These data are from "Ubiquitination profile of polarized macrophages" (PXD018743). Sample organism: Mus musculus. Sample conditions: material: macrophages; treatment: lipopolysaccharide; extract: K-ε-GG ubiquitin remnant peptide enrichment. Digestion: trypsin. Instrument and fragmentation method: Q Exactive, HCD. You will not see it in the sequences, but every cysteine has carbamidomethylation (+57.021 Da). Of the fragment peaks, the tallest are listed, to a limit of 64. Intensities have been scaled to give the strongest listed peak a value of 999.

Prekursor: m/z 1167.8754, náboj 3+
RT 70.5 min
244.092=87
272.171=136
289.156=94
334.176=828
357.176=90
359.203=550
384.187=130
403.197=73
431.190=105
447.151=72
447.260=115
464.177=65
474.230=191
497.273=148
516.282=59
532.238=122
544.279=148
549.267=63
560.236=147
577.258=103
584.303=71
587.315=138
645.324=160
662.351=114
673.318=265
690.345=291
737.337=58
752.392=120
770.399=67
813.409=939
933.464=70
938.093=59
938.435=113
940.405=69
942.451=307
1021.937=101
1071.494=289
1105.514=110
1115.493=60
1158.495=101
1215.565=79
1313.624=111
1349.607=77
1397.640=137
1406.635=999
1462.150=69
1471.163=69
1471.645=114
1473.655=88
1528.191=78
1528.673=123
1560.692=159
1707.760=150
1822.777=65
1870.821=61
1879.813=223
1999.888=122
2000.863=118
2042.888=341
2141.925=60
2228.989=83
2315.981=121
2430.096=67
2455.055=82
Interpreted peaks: {"272.171": "y2 +PR", "359.203": "y3 +S", "474.230": "y4 +D", "587.315": "y5 +I", "813.409": "y7 +PE", "942.451": "y8 +E", "1071.494": "y9 +E", "1313.624": "y10 +K[+114.0429]", "1473.655": "y11 +C", "737.337": "y11++", "1560.692": "y12 +S", "1707.760": "y13 +F", "1822.777": "y14 +D", "1879.813": "y15 +G", "940.405": "y15++", "2042.888": "y16 +Y", "1021.937": "y16++", "2141.925": "y17 +V", "2228.989": "y18 +S", "2315.981": "y19 +S", "1158.495": "y19++", "1406.635": "y24++", "1471.163": "y25++ +E", "1528.191": "y26++ +N", "334.176": "b3 +GYL", "447.260": "b4 +L", "690.345": "b6 +NE", "1349.607": "y23-NH3++", "1397.640": "y24-H2O++", "1462.150": "y25-H2O++", "544.279": "b5-NH3", "673.318": "b6-NH3", "662.351": "a6", "244.092": "internal NE", "357.176": "internal LNE", "384.187": "internal PGTQ", "497.273": "internal PGTQL", "584.303": "internal PGTQLS"}
Call: GYLLNEPGTQLSSVYGDFSCK[+114.0429]EEPEIDSPR
Certainty: high, 99%
PTMs: a diglycine remnant of ubiquitin on K21
Molecular formula: C151H229N39O55S
Precursor mass error: +0.1 ppm
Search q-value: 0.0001
Protein: Interferon regulatory factor 1 (Irf1, P15314)
Organism: Mus musculus
Observed mass: 3500.604 Da
Stretches of unproven order: G1-L3, P7-L11, P24-E25, P29-R30